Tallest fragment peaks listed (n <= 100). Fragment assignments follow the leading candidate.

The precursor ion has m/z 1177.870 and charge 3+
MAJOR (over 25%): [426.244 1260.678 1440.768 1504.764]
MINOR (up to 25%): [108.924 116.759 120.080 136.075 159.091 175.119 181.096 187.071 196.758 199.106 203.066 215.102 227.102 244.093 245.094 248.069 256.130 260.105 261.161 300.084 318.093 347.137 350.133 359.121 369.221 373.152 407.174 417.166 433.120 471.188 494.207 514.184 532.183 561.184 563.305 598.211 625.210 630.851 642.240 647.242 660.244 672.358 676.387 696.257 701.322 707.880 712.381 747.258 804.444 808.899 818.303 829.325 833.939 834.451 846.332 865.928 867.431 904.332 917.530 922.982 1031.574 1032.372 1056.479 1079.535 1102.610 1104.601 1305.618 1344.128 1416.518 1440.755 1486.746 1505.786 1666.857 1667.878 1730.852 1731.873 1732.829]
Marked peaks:
m/z 175.119: y1
m/z 369.221: y3
m/z 426.244: y4
m/z 563.305: y5
m/z 676.387: y6
m/z 804.444: y7
m/z 917.530: y8
m/z 1031.574: y9
m/z 1102.610: y10
m/z 1260.678: y12
m/z 630.851: y12 2+
m/z 1504.764: y14
m/z 1730.852: y16
m/z 865.928: y16 2+
m/z 215.102: b2
m/z 417.166: b4
m/z 532.183: b5
m/z 660.244: b6
m/z 846.332: b7
m/z 1440.768: y14-CH4SO
m/z 1486.746: y14-H2O
m/z 808.899: y15-NH3 2+
m/z 1666.857: y16-CH4SO
m/z 833.939: y16-CH4SO 2+
m/z 514.184: b5-H2O
m/z 642.240: b6-H2O
m/z 187.071: internal-GE
m/z 199.106: internal-PE-CO
m/z 203.066: internal-DS
m/z 227.102: internal-PE
m/z 244.093: internal-DQ
m/z 245.094: internal-PM(+15.99)
m/z 248.069: internal-SC(+57.02)
m/z 260.105: internal-C(+57.02)V
m/z 261.161: internal-FL
m/z 300.084: internal-DSD-H2O
m/z 318.093: internal-DSD
m/z 347.137: internal-SC(+57.02)V
m/z 350.133: internal-GEY
m/z 359.121: internal-DDQ
m/z 373.152: internal-WGE
m/z 407.174: internal-C(+57.02)VF
m/z 433.120: internal-DSDD
m/z 471.188: internal-PEPM(+15.99)
m/z 494.207: internal-SC(+57.02)VF
m/z 120.080: F immonium
m/z 136.075: Y immonium
m/z 159.091: W immonium
Peptide candidates: {"VDSDDQWGEYSC(+57.02)VFLPEPM(+15.99)GTANIQLHGPPR": "almost certain, 99%"}
Mods: carbamidomethylation on C12 and oxidation on M19 | Elemental formula: C154H227N41O51S2 | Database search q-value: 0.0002 | Precursor neutral mass: 3530.588 Da | Residues the ladder does not order: V1-D2, S3-D4, G8-L15, P16-E17, P18-M19, G20-T21

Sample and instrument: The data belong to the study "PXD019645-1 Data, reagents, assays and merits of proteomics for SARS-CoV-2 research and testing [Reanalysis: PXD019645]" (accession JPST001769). Cleavage enzyme: trypsin. The instrument in this experiment was Orbitrap Fusion Lumos.